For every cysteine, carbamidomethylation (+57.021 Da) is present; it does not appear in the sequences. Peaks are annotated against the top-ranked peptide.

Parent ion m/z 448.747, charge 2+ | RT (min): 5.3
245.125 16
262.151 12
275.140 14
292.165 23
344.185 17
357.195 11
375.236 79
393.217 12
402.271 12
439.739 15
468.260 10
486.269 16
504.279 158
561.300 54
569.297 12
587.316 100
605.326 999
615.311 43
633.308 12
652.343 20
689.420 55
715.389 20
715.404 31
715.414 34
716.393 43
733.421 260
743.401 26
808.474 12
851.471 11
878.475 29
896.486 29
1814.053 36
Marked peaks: 262.151: y(2) +SR | 375.236: y(3) +L | 504.279: y(4) +E | 605.326: y(5) +T | 733.421: y(6) +K | 292.165: b(2) +YK | 393.217: b(3) +T | 245.125: y(2)-17 | 486.269: y(4)-18 | 587.316: y(5)-18 | 715.414: y(6)-18 | 716.393: y(6)-17 | 275.140: b(2)-17 | 439.739: precursor-18^2 | 896.486: precursor | 344.185: internal TEL
Candidate: YKTELSR
Chance of being right: 0.99
PTMs: none; Chemical formula: C39H65N11O13; Explained intensity: 82%; Bonds covered: 5 of 6; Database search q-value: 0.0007; Residues whose order the peaks leave open: S6-R7

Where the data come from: Material from Adineta vaga was analysed. Recorded for this sample: material: whole animal soluble protein extract. Protease used: trypsin. Measured on timsTOF Pro.